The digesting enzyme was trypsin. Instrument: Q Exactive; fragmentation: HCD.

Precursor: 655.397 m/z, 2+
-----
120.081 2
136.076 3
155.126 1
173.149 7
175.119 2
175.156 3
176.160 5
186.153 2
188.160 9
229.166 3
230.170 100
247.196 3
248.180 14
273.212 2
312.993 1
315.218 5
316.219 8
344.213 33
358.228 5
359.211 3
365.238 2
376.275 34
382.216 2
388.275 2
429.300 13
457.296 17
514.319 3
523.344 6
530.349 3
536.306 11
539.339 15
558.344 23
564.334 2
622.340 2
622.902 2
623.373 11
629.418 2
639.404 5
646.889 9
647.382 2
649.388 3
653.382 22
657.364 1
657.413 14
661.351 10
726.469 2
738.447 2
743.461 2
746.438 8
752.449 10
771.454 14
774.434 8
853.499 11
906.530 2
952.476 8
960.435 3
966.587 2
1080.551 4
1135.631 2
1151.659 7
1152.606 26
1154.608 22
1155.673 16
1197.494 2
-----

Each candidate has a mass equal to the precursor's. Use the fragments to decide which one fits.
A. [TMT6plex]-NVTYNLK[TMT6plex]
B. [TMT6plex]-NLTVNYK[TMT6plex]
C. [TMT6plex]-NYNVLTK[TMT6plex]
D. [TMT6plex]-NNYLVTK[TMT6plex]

(B)

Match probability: 99%
Peak identities:
* 136.076 = imm. Y
* 230.170 = intact tag
* 316.219 = a1
* 344.213 = b1
* 376.275 = y1
* 429.300 = a2
* 457.296 = b2
* 530.349 = a3
* 539.339 = y2
* 558.344 = b3
* 629.418 = a4
* 639.404 = b4-H2O
* 646.889 = precursor-NH3 2+
* 653.382 = y3
* 657.413 = b4
* 743.461 = a5
* 752.449 = y4
* 771.454 = b5
* 853.499 = y5
* 966.587 = y6